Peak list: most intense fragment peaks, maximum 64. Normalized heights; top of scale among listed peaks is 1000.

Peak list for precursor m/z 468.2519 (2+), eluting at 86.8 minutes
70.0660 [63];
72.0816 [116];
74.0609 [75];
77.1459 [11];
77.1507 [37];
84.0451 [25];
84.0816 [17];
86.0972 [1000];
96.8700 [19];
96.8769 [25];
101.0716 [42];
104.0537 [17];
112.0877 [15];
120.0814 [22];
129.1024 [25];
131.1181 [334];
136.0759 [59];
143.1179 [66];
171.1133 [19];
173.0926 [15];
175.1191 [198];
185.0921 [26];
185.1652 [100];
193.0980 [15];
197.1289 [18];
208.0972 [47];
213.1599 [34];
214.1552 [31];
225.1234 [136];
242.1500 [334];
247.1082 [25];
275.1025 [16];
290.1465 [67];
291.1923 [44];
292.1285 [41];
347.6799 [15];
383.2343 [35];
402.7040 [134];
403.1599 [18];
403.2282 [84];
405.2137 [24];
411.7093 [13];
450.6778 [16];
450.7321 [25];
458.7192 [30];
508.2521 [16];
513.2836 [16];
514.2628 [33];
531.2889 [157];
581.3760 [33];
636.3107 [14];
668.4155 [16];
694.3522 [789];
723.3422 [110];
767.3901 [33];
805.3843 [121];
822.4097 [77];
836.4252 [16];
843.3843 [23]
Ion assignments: 84.05 (imm. Q-NH3); 86.10 (imm. L/I); 101.07 (imm. Q); 112.09 (imm. R-NH3); 136.08 (imm. Y); 175.12 (y1); 214.16 (a2); 225.12 (b2-NH3); 242.15 (b2); 290.15 (y2); 292.13 (int QY); 347.68 (y5^2); 402.70 (y6-H2O^2); 403.23 (y3); 405.21 (b3); 411.71 (y6^2); 513.28 (y4-H2O); 514.26 (y4-NH3); 531.29 (y4); 694.35 (y5); 805.38 (y6-NH3); 822.41 (y6)
Top candidate: LQYQIDR (prob. 99%)
PTMs: none; Elemental formula: C41H66N12O13; Monoisotopic mass: 934.4872 Da; Explained intensity: 69%; Cleavages seen: 6 of 6; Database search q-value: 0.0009

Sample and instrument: The sample: organism: Synechococcus; treatment: cyanophage infection. Protease for the digest: trypsin. Spectra were recorded on Q Exactive using HCD fragmentation.